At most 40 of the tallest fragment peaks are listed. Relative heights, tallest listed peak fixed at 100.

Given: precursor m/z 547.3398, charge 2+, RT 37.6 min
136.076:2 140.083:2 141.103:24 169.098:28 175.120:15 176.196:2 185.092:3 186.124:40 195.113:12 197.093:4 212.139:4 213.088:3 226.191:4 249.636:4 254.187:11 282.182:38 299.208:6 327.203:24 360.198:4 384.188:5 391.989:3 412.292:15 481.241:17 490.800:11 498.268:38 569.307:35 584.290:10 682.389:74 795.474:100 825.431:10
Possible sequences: {"(cam)-IKIIAPPER": 0.50, "IK(cam)IIAPPER": 0.40}
Positional isomers that this scan does not fully resolve.
Peak labels under the best match:
mz,ion
141.103,int AP-CO
169.098,int AP
175.120,y1+
195.113,int PP
249.636,y4++
254.187,b4-H2O++
282.182,b2-NH3+
299.208,b2+
384.188,y3-NH3+
412.292,b3+
481.241,y4-NH3+
498.268,y4+
569.307,y5+
682.389,y6+
795.474,y7+

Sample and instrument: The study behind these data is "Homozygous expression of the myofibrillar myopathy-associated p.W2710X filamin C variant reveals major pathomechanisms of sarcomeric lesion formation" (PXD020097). Sample organism: Mus musculus. Recorded for this sample: material: soleus muscle fiber sarcoplasm, laser-microdissected; extract: tryptic digest. Proteolysis was carried out with trypsin. Instrument: Q Exactive.